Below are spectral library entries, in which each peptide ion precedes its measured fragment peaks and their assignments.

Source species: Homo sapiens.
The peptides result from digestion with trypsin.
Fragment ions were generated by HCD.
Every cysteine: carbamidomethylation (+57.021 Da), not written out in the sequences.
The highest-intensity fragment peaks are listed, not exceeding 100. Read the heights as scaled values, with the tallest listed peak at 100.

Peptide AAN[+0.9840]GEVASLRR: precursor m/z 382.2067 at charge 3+
112.087 | 3 = imm(R-NH3); 115.087 | 71 = a2
120.081 | 1; 130.050 | 1
141.066 | 5 = int(AS-H2O); 143.082 | 44 = b2
143.118 | 1 = int(VA-CO); 145.061 | 1 = int(N[+0.9840]G-CO)
159.077 | 4 = int(AS); 171.113 | 1 = int(VA)
173.056 | 6 = int(N[+0.9840]G); 175.119 | 32 = y1
183.114 | 1; 187.072 | 10 = int(AN[+0.9840])
233.165 | 2; 244.094 | 1 = int(AN[+0.9840]G)
258.109 | 7 = b3; 274.103 | 3
284.088 | 3 = int(N[+0.9840]GE-H2O); 286.141 | 4 = int(GEV)
301.691 | 3 = y5²⁺; 302.099 | 21 = int(N[+0.9840]GE)
351.224 | 17 = y6²⁺; 355.125 | 1
357.226 | 2 = int(SLR); 373.175 | 1
375.234 | 5; 401.168 | 4 = int(N[+0.9840]GEV)
414.210 | 3; 415.747 | 3 = y7²⁺
427.280 | 2 = y3-NH3; 428.265 | 3 = int(ASLR)
435.252 | 1 = y8-H2O²⁺; 444.257 | 66 = y8²⁺
446.273 | 12; 471.233 | 3
471.301 | 2; 492.767 | 6 = y9-H2O²⁺
493.262 | 5 = y9-NH3²⁺; 501.771 | 100 = y9²⁺
502.348 | 1; 514.308 | 14 = y4-NH3
524.333 | 1; 527.333 | 2
528.283 | 4 = y10-H2O²⁺; 531.337 | 5 = y4
537.289 | 26 = y10²⁺; 542.342 | 3
545.341 | 4; 585.348 | 23 = y5-NH3
600.273 | 11; 602.373 | 9 = y5
641.417 | 1; 684.414 | 9 = y6-NH3
701.443 | 2 = y6; 713.397 | 5
714.390 | 1; 731.402 | 2
828.419 | 5; 846.430 | 5
P(correct): 0.99

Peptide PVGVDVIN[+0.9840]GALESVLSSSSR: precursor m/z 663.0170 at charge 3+
157.133 | 1; 159.113 | 3 = int(SV-CO)
169.133 | 3 = a2; 175.119 | 4 = y1
181.061 | 4; 185.165 | 1
187.107 | 3 = int(SV); 199.072 | 7
201.123 | 3 = int(LS); 243.134 | 6 = int(LE)
244.093 | 1 = int(N[+0.9840]GA); 254.150 | 1 = b3
262.151 | 7 = y2; 297.193 | 2
298.139 | 1; 300.192 | 1 = int(SVL)
312.155 | 8; 325.186 | 3
325.225 | 3 = a4; 349.183 | 14 = y3
353.218 | 4 = b4; 357.178 | 3 = int(IN[+0.9840]GA)
371.193 | 1 = int(VGVD); 383.230 | 1
410.277 | 1; 418.205 | 2 = y4-H2O
422.241 | 3; 436.215 | 39 = y4
438.271 | 4; 450.235 | 3 = b5-H2O
462.237 | 3; 462.747 | 1
468.248 | 10 = b5; 486.218 | 5
505.240 | 5 = y5-H2O; 506.234 | 1
518.790 | 3; 523.248 | 80 = y5
539.321 | 1 = a6; 549.301 | 1 = b6-H2O
551.355 | 5; 555.242 | 10
567.314 | 17 = b6; 573.252 | 1
591.263 | 1; 599.303 | 4
617.818 | 5; 618.323 | 8 = y6-H2O
619.316 | 2; 626.828 | 1
627.322 | 1; 636.331 | 100 = y6
654.318 | 1; 667.359 | 4
667.852 | 2; 668.326 | 5
680.398 | 24 = b7; 686.347 | 1
735.398 | 10 = y7; 777.413 | 1 = b8-H2O
795.432 | 1 = b8; 803.341 | 4
822.432 | 19 = y8; 852.451 | 6 = b9
860.359 | 7; 895.485 | 1 = a10
905.473 | 4 = b10-H2O; 923.484 | 27 = b10
933.462 | 3 = y9-H2O; 951.472 | 9 = y9
966.538 | 1; 971.398 | 1
1018.555 | 1 = b11-H2O; 1036.570 | 10 = b11
1064.563 | 1 = y10; 1165.614 | 2 = b12
1166.615 | 3; 1234.633 | 19 = b13-H2O
1252.642 | 4 = b13; 1351.708 | 3 = b14
P(correct): 0.99

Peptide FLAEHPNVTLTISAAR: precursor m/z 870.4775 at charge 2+
110.072 | 9 = imm(H); 120.081 | 5 = imm(F)
156.077 | 1; 175.120 | 4 = y1
176.082 | 1; 201.088 | 2 = int(AE)
212.103 | 2 = int(PN); 212.120 | 11
221.104 | 4; 233.165 | 8 = a2
234.135 | 3; 235.119 | 4 = int(HP)
240.114 | 3; 249.099 | 5 = int(EH-H2O)
261.160 | 9 = b2; 267.109 | 6 = int(EH)
285.135 | 2; 302.126 | 1
311.172 | 2 = int(PNV); 317.194 | 1 = y3
320.136 | 4 = int(AEH-H2O); 325.203 | 5
331.154 | 2; 332.197 | 4 = b3
338.147 | 8 = int(AEH); 344.197 | 1
353.198 | 4; 380.207 | 1
394.210 | 1; 404.226 | 4 = y4
412.219 | 1 = int(PNVT); 423.236 | 1
424.236 | 3; 433.243 | 1 = a4
451.232 | 2 = int(LAEH); 461.239 | 2 = b4
479.227 | 2; 485.216 | 2
517.311 | 2 = y5; 552.296 | 1
553.279 | 5; 570.305 | 18 = a5
571.832 | 2 = y11²⁺; 580.290 | 2 = b5-H2O
598.300 | 20 = b5; 608.345 | 1
618.358 | 5 = y6; 631.356 | 13 = y12-H2O²⁺
640.362 | 5 = y12²⁺; 731.445 | 4 = y7
732.458 | 1; 740.401 | 4 = y14²⁺
796.940 | 1 = y15²⁺; 832.491 | 11 = y8
861.475 | 2 = precursor-H2O²⁺; 880.476 | 1 = a8
908.462 | 2 = b8; 931.558 | 6 = y9
1028.577 | 3 = y10-NH3; 1045.602 | 9 = y10
1098.633 | 3; 1124.644 | 3 = y11-H2O
1125.634 | 4 = y11-NH3; 1142.656 | 100 = y11
1279.717 | 8 = y12; 1408.762 | 2 = y13
1479.804 | 1 = y14
P(correct): 0.99

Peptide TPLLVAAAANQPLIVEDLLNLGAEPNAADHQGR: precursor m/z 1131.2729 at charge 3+
171.113 | 4 = a2; 175.119 | 3 = y1
183.149 | 8 = int(PL-CO); 199.108 | 5 = b2
211.145 | 25 = int(PL); 213.159 | 3 = int(LV)
228.171 | 2; 231.477 | 3
232.139 | 7 = y2; 243.108 | 5 = int(NQ)
284.010 | 5; 294.180 | 17 = b3-H2O
312.191 | 62 = b3; 313.022 | 4
314.202 | 4; 324.230 | 30 = int(PLL)
360.197 | 7 = y3; 381.248 | 4
395.301 | 7; 397.280 | 20 = a4
407.262 | 14 = b4-H2O; 423.295 | 30 = int(PLLV)
425.275 | 84 = b4; 451.289 | 4
478.303 | 3; 494.334 | 7 = int(PLLVA)
496.348 | 6 = a5; 496.988 | 5
497.258 | 31 = y4; 506.332 | 24 = b5-H2O
509.991 | 5; 524.343 | 60 = b5
550.359 | 6; 565.373 | 13 = int(PLLVAA)
574.318 | 5; 577.370 | 29 = b6-H2O
590.909 | 4; 595.382 | 37 = b6
611.786 | 6 = y12²⁺; 612.281 | 16 = y5
622.389 | 4; 630.867 | 6
636.406 | 12; 648.409 | 20 = b7-H2O
666.418 | 37 = b7; 667.347 | 5
678.925 | 6; 683.317 | 5 = y6
687.407 | 6; 687.908 | 8
718.784 | 4; 719.441 | 22 = b8-H2O
737.457 | 30 = b8; 808.487 | 18 = b9
965.456 | 100 = y9; 1050.592 | 20 = b11
1094.500 | 18 = y10; 1165.540 | 15 = y11
1171.612 | 39 = y22²⁺; 1173.096 | 7
1222.553 | 63 = y12; 1227.126 | 6 = y23-NH3²⁺
1227.623 | 13 = y23-NH3²⁺+i; 1292.673 | 28 = y24²⁺
1293.157 | 33; 1319.666 | 14 = y25-NH3²⁺
1328.181 | 34 = y25²⁺; 1335.615 | 7
1336.645 | 6; 1355.675 | 12
1363.717 | 45 = y26²⁺; 1365.189 | 15
1390.696 | 8 = y27-NH3²⁺; 1399.206 | 36 = y27²⁺
1426.227 | 6 = y28-NH3²⁺; 1426.702 | 8
1427.232 | 13; 1434.737 | 51 = y28²⁺
1449.686 | 26 = y14; 1484.266 | 31 = y29²⁺
1484.796 | 26; 1485.266 | 32
1541.298 | 6; 1541.793 | 13
1562.784 | 11 = y15; 1675.851 | 7 = y16
1919.890 | 5 = y18; 2019.971 | 12
2343.213 | 6
P(correct): 0.99

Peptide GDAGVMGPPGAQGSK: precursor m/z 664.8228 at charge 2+
129.067 | 2 = int(AG); 129.103 | 4 = y1-H2O
147.114 | 2 = y1; 155.082 | 2 = int(GP)
157.098 | 2 = int(GV); 173.057 | 2 = b2
183.114 | 2; 189.070 | 2 = int(MG)
200.141 | 2; 227.104 | 6
228.136 | 11 = int(AGV); 230.078 | 2
234.146 | 2 = y2; 243.118 | 2
244.094 | 7 = b3; 255.111 | 4
256.093 | 3; 272.125 | 5
273.121 | 4 = a4; 283.105 | 10 = b4-H2O
283.141 | 3; 283.177 | 3
284.011 | 3; 286.124 | 1 = int(MGP)
288.139 | 2 = int(GVM); 291.169 | 6 = y3
298.141 | 8; 301.116 | 28 = b4
304.099 | 5; 311.137 | 3
313.028 | 1; 313.151 | 2
329.148 | 3; 337.152 | 2
339.131 | 3; 340.199 | 1
345.161 | 2 = int(GVMG); 354.179 | 8 = int(PGAQ)
355.162 | 7; 356.160 | 2
358.144 | 2; 359.175 | 2 = int(AGVM)
361.119 | 3; 371.201 | 9 = y8²⁺
372.190 | 28 = a5; 382.175 | 6 = b5-H2O
388.201 | 1; 399.712 | 2 = y9²⁺
400.137 | 1; 400.184 | 29 = b5
401.180 | 4; 402.200 | 3 = y4-NH3
410.206 | 3; 416.197 | 2
419.227 | 6 = y4; 420.187 | 2
429.184 | 3; 432.157 | 5
438.202 | 5; 442.178 | 3
451.233 | 2 = int(PPGAQ); 455.228 | 4
457.205 | 4; 465.233 | 4 = y10²⁺
486.205 | 4; 489.180 | 3
490.265 | 3 = y5; 495.223 | 2
503.231 | 6 = a6; 508.255 | 4 = int(PPGAQG)
513.217 | 3 = b6-H2O; 531.226 | 8 = b6
543.230 | 2; 547.284 | 5 = y6
560.253 | 4 = a7; 570.237 | 4 = b7-H2O
588.249 | 5 = b7; 613.300 | 4
626.327 | 2 = y7-H2O; 639.301 | 3
644.340 | 17 = y7; 652.311 | 1
655.815 | 2 = precursor-H2O²⁺; 715.374 | 2
723.383 | 5 = y8-H2O; 724.377 | 2
741.393 | 78 = y8; 780.406 | 5 = y9-H2O
781.397 | 2; 798.415 | 100 = y9
911.446 | 2 = y10-H2O; 929.457 | 91 = y10
1028.527 | 5 = y11; 1085.543 | 4 = y12
P(correct): 0.99